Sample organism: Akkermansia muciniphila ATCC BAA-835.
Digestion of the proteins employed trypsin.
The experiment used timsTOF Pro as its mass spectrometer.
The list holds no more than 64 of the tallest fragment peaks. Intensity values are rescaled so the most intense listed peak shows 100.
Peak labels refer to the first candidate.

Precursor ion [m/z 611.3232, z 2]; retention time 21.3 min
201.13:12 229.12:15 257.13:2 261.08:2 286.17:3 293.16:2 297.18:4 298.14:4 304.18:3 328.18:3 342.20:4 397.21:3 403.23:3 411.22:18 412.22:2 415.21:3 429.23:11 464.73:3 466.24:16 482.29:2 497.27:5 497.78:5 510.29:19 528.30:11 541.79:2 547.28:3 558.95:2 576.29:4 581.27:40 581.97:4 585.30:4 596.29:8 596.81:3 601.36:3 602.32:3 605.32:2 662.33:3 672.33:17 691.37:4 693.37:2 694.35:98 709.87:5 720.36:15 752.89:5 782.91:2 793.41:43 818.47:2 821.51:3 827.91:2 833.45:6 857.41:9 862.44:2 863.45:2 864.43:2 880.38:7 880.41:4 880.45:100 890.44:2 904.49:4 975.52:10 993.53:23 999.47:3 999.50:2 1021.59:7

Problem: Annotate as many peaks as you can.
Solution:
466.24 → y3
581.27 → y4
694.35 → y5
793.41 → y6
880.45 → y7
993.53 → y8
497.27 → y8^2+
229.12 → b2
342.20 → b3
429.23 → b4
528.30 → b5
862.44 → y7-18
975.52 → y8-18
411.22 → b4-18
510.29 → b5-18
201.13 → a2
602.32 → p-18^2+
328.18 → internal VID
497.78 → y8^2+ M+1

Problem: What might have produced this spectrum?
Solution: DLLSVIDYQR
Conf.: 99%

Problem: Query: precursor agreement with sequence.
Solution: The mass error is -6.8 ppm, as the calculated m/z is 611.3273.

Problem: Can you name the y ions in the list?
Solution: y3, y4, y5, y6, y7 and y8.

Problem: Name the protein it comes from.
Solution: YD repeat protein (Amuc_1143, B2UR84), residues 1437 to 1446.

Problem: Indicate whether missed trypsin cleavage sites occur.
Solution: It has none.